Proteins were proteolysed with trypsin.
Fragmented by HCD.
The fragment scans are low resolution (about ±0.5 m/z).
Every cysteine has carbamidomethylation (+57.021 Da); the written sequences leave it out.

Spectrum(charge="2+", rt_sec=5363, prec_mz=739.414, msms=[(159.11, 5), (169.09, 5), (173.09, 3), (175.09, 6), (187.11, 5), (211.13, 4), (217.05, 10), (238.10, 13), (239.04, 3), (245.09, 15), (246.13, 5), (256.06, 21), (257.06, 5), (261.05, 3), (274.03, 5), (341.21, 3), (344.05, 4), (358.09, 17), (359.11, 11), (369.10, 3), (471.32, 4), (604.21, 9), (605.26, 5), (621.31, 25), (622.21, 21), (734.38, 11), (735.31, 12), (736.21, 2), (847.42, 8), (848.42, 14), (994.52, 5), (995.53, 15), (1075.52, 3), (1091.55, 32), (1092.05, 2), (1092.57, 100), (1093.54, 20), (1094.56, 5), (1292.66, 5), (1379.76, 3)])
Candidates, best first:
- VSSLPFLLPYWR (99%)
Modified residues: none
Formula: C74H108N16O16
Explained intensity: 31%
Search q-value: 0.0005
Measured neutral mass: 1476.813 Da
Order not fixed by the main ion series: V1-S2, P9-W11
Annotated peaks: y1 175.09, y4 621.31, y5 734.38, y6 847.42, y7 994.52, y8 1091.55, b2 187.11, b3 274.03, y2-NH3 344.05, y4-NH3 604.21, b2-H2O 169.09, b3-H2O 256.06, b4-H2O 369.10